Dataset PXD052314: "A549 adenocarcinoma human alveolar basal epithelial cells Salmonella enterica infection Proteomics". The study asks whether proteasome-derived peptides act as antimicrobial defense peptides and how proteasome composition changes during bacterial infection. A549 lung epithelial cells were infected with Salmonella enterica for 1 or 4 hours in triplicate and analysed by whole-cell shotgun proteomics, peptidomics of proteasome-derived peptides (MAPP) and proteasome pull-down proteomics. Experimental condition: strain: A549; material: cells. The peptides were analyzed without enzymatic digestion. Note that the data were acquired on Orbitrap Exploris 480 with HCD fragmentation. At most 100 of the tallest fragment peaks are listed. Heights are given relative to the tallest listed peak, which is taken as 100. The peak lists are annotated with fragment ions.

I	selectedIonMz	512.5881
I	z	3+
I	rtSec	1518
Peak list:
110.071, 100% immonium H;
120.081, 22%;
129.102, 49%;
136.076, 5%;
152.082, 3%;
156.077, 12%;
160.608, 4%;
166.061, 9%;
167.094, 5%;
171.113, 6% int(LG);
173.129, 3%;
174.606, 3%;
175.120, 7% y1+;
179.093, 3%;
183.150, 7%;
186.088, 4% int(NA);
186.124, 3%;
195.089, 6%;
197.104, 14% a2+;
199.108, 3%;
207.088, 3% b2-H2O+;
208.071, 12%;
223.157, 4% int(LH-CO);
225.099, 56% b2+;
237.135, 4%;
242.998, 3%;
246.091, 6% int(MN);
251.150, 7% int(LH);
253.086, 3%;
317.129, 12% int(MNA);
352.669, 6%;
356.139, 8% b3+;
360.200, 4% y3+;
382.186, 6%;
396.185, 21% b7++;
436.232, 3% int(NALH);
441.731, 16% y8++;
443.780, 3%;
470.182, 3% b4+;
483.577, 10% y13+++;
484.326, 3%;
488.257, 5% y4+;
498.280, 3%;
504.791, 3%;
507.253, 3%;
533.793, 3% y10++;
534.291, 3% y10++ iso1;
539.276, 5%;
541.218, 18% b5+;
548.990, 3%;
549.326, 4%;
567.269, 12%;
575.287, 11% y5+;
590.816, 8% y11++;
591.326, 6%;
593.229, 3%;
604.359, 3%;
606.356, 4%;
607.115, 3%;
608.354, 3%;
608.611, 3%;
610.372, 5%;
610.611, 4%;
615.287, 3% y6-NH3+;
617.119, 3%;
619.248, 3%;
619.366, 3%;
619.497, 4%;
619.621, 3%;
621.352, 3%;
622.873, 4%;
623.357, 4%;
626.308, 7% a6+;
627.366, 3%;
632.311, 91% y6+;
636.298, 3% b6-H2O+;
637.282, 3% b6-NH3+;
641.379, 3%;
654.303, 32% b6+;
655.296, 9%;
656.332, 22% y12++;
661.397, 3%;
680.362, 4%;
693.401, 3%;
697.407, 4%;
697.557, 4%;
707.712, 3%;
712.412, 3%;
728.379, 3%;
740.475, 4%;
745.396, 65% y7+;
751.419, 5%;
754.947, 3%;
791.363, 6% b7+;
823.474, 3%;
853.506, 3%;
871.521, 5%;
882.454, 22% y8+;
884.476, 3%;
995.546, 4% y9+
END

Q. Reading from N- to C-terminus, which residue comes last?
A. R, arginine.

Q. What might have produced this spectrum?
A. SHMNALHLGSQANR (confident)